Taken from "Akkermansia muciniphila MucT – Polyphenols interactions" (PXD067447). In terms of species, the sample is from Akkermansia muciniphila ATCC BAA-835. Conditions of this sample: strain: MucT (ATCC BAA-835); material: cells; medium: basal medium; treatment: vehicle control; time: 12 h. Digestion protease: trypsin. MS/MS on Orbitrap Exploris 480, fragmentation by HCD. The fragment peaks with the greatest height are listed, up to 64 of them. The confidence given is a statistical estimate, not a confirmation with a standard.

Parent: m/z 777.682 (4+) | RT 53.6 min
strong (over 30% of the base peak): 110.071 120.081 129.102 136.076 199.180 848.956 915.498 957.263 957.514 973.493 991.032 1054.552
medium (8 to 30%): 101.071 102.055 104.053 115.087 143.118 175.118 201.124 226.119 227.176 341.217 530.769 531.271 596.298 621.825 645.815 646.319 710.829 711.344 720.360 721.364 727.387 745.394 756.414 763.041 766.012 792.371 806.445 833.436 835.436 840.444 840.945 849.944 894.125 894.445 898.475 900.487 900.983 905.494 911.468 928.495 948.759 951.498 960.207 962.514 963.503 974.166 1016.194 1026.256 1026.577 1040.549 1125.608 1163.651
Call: IINMSSVIGLVGNIGQANYAASKAGLIGFTK (confidence 90%)
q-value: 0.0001; Protein match: 3-oxoacyl-[acyl-carrier-protein] reductase (Amuc_0994, B2UQT7); Protein's organism: Akkermansia muciniphila
Matched peaks: 101.071 [Imm-Q], 104.053 [Imm-M], 120.081 [Imm-F], 129.102 [y(1)-18], 136.076 [Imm-Y], 199.180 [a(2)], 227.176 [b(2)], 341.217 [b(3)], 646.319 [b(6)], 727.387 [b(7)-18], 745.394 [b(7)], 756.414 [y(15)^2], 840.444 [y(17)-17^2], 840.945 [y(17)-17^2 M+1], 848.956 [y(17)^2], 898.475 [b(9)-17], 905.494 [y(18)^2], 915.498 [b(9)], 962.514 [y(19)^2], 991.032 [y(20)^2], 1040.549 [y(21)^2], 1125.608 [y(23)^2]